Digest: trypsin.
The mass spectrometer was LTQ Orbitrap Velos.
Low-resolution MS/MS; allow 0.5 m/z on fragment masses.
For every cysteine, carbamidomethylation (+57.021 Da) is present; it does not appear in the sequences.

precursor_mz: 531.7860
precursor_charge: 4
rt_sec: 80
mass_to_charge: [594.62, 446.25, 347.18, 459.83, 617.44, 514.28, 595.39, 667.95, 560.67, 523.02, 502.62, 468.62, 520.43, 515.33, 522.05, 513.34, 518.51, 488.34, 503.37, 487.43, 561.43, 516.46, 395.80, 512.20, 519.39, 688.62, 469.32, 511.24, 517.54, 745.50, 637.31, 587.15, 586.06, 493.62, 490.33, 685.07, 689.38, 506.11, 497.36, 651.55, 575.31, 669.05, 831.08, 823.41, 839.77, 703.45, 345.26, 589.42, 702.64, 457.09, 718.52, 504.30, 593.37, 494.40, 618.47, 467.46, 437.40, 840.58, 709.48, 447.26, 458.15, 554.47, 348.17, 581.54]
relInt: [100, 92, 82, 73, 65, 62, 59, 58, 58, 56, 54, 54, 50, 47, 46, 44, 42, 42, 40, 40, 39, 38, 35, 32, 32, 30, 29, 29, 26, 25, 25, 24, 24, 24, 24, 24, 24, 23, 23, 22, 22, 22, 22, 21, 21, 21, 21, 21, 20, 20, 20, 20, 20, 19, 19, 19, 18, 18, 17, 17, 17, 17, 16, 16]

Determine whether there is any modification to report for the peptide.
No, there is none to report.

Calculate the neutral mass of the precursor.
The value is 2123.115 Da, the product of (m/z − 1.00728) and 4.

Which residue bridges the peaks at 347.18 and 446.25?
The distance between the peaks is 99.07, which fits the residue mass of valine (V), 99.07.

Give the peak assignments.
y3 (347.18); y4 (446.25); y4 iso1 (447.26); b10^2+ (560.67); y5 (575.31); b11^2+ (617.44); b12^2+ (667.95); b13^2+ (718.52); b7 (823.41)

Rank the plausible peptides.
  KYFPDATILALTTNEVTAR, 99%

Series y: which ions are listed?
y3, y4 and y5.